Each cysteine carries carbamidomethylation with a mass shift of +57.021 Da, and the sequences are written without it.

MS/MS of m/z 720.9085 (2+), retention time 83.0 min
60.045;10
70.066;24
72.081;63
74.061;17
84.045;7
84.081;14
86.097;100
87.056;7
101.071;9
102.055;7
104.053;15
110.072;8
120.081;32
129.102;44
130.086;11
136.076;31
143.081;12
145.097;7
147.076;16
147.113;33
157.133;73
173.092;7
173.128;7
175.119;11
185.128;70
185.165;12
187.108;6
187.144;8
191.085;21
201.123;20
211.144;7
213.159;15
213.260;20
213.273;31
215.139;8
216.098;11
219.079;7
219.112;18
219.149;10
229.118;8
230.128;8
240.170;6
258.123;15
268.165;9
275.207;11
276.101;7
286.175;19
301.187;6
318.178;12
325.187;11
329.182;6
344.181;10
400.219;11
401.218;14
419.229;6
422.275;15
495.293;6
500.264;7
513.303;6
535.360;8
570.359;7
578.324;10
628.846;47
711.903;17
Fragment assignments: y1 at 147.113, y2 at 275.207, y3 at 422.275, y4 at 535.360, y10(2+) at 578.324, y11(2+) at 628.846, b2 at 185.128, b3 at 286.175, b5 at 400.219, b6 at 513.303, y1-H2O at 129.102, y1-NH3 at 130.086, b3-H2O at 268.165, b4-H2O at 325.187, b6-H2O at 495.293, a2 at 157.133, precursor-H2O(2+) at 711.903, int LT-CO at 187.144, int LT at 215.139, int TGG at 216.098, int LTGG at 329.182, int IET at 344.181, imm T at 74.061, imm E-H2O at 84.045, imm K-NH3 at 84.081, imm L/I at 86.097, imm E at 102.055, imm F at 120.081, imm Y at 136.076
Potential peptides:
- ALTGGIETYLFKK [0.99]
Molecular formula: C68H109N15O19; Precursor error: +0.0 ppm; Bond coverage: 8 of 12; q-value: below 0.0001; From protein: Dihydrolipoyl dehydrogenase (CNAG_07004, J9VKA9); Taxon: Cryptococcus neoformans; Residues the ladder does not order: A1-L2, E7-Y9

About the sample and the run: Sample species: Cryptococcus neoformans VNI. Experimental condition: strain: clinical isolate 2807 (VNI); material: cytoplasmic protein extract of yeast cells; medium: minimal medium. Digestion protease: trypsin. Tandem mass spectra were obtained on Q Exactive HF.